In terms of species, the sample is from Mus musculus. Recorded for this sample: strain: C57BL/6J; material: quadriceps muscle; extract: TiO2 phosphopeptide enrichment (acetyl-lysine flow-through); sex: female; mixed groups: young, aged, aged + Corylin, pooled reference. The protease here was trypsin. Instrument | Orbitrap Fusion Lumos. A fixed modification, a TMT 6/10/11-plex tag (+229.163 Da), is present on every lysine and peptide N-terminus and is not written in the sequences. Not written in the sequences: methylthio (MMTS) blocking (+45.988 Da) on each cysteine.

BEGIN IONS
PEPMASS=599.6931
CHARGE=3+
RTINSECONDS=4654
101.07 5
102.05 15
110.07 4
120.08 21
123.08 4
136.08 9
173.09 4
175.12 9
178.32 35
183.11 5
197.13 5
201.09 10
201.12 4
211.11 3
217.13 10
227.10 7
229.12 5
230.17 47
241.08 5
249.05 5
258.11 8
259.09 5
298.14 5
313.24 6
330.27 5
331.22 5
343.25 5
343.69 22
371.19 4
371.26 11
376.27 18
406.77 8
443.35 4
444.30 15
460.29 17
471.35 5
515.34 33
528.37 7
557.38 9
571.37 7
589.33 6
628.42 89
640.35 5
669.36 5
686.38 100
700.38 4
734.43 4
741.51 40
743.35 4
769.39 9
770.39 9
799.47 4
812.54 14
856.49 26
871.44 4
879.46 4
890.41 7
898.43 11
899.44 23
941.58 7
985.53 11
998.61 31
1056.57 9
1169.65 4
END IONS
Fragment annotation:
  175.12 y1
  460.29 y4
  589.33 y5
  686.38 y6
  343.69 y6^2
  799.47 y7
  856.49 y8
  985.53 y9
  1056.57 y10
  1169.65 y11
  331.22 b1
  444.30 b2
  515.34 b3
  628.42 b4
  741.51 b5
  812.54 b6
  941.58 b7
  998.61 b8
  669.36 y6-17
  173.09 int AE-28
  201.09 int AE
  227.10 int PE
  258.11 int AEG
  298.14 int PEA
  371.19 int IAEG
  102.05 immonium E
  230.17 whole tag
Best candidate: TIAIIAEGIPEALTR, 99%
Mods: only the fixed ones
Cleavages seen: 12 of 14
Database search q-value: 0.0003
Neutral mass: 1796.057 Da